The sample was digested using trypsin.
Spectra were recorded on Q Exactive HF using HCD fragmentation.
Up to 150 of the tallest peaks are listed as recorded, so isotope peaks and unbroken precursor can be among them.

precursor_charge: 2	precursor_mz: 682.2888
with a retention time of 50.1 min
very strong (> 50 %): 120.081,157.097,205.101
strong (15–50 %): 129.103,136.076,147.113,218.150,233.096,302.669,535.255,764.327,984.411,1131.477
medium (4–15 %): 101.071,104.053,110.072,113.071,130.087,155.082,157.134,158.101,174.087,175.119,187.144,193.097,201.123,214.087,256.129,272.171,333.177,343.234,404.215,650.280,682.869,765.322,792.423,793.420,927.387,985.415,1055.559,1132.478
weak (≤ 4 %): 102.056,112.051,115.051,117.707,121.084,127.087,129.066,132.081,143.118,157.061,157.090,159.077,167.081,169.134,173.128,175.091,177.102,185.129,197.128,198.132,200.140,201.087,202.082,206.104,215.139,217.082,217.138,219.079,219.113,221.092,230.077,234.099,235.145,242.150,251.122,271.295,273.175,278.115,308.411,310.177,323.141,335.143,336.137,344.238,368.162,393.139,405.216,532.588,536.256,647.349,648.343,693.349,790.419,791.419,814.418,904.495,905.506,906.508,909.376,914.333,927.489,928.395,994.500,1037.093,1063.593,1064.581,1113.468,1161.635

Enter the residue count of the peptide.
Residues: 12.

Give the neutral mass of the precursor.
1362.563 Da, which is the difference m/z − 1.00728 multiplied by 2.

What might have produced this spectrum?
TMFGYNDMADAK
Match confidence: near certain, 99%

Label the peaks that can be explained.
205.101 a2 | 120.081 imm F | 233.096 b2 | 136.076 imm Y | 984.411 y9 | 1131.477 y10 | 218.150 y2 | 147.113 y1 | 129.103 y1-H2O | 764.327 y7 | 535.255 y5 | 927.387 y8 | 333.177 y3 | 130.087 y1-NH3 | 1132.478 y10 iso1 | 650.280 y6 | 985.415 y9 iso1 | 404.215 y4 | 104.053 imm M | 193.097 int GY-CO | 201.123 y2-NH3 | 206.104 a2 iso1 | 202.082 int ND-CO | 200.140 y2-H2O | 278.115 int YN | 121.084 imm F iso1 | 928.395 y8 iso1 | 234.099 b2 iso1 | 536.256 y5 iso1 | 909.376 y8-H2O | 393.139 int YND | 221.092 int GY | 1113.468 y10-H2O | 336.137 int MFG | 230.077 int ND | 405.216 y4 iso1 | 368.162 int FGY